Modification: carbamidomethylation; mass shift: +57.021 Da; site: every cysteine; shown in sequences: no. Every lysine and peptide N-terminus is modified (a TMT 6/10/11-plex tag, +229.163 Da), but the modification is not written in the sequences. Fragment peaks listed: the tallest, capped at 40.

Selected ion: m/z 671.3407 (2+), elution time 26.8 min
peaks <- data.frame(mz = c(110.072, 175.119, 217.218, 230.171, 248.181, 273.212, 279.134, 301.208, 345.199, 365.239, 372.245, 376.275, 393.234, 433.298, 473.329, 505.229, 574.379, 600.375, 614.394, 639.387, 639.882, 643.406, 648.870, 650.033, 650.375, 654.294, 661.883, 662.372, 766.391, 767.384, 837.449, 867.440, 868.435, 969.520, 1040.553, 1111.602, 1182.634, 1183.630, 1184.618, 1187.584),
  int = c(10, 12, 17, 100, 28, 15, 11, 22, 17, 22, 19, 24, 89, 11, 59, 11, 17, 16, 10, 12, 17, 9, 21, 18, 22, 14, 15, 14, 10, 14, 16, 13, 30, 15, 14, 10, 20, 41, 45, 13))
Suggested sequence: DCPFCGK
Reliability: 90%
Calculated monoisotopic mass: 1340.6623 Da
From protein: Zinc finger protein 219 (Zfp219, A6KEF7)
Position in protein: 502-508
Organism: Rattus norvegicus
Order not fixed by the main ion series: P3-C5
Peaks accounted for: intact tag = 230.171, y1 = 376.275, b1 = 345.199, y5 = 837.449, b2 = 505.229, y2 = 433.298

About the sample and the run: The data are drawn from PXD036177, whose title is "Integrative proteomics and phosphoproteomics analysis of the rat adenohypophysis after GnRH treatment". Sample: Rattus norvegicus. The sample: material: adenohypophysis; multiplexed conditions: negative control and GnRH (gonadorelin) treated. The peptides come from proteins digested with trypsin. Fragmentation was carried out by HCD, with Q Exactive HF as the instrument.